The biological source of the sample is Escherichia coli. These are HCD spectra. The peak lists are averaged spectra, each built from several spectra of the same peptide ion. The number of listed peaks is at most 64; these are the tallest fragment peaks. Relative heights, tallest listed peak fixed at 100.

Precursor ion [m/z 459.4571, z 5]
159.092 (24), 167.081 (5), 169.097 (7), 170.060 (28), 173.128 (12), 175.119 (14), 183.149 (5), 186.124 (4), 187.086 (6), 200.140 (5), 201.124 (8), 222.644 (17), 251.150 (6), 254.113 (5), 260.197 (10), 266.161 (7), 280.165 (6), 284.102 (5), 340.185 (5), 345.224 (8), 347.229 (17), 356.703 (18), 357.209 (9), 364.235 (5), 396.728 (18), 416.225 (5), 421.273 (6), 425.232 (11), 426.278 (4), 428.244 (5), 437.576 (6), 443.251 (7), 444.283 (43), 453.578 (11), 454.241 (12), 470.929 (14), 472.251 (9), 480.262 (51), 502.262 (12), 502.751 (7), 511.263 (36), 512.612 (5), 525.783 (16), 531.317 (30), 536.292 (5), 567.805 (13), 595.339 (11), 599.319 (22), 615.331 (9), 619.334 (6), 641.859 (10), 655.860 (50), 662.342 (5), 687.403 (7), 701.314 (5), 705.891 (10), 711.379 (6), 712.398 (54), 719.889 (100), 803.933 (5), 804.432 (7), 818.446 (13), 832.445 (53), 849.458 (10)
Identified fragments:
260.197	y2 +LK
347.229	y3 +S
444.283	y4 +P
222.644	y4++
531.317	y5 +S
266.161	y5++
687.403	y7 +GV
472.251	b4
525.783	b8++
599.319	b9++ +F
655.860	b10++ +L
437.576	b10+++
719.889	b11++ +Q
480.262	b11+++
512.612	b12+++ +P
803.933	b13++ +A
536.292	b13+++
832.445	b14++ +G
454.241	b4-H2O
711.379	b11-NH3++
169.097	internal PA
173.128	internal SL-CO
201.124	internal SL
159.092	imm(W)
804.432	b13++ M+1
Top candidate: SRLDVWRHFLQPAGVSPSLK
Match confidence: confident
Modifications: none | Share of listed intensity explained: 56% | Stretches of unproven order: S1-D4, V5-H8, L19-K20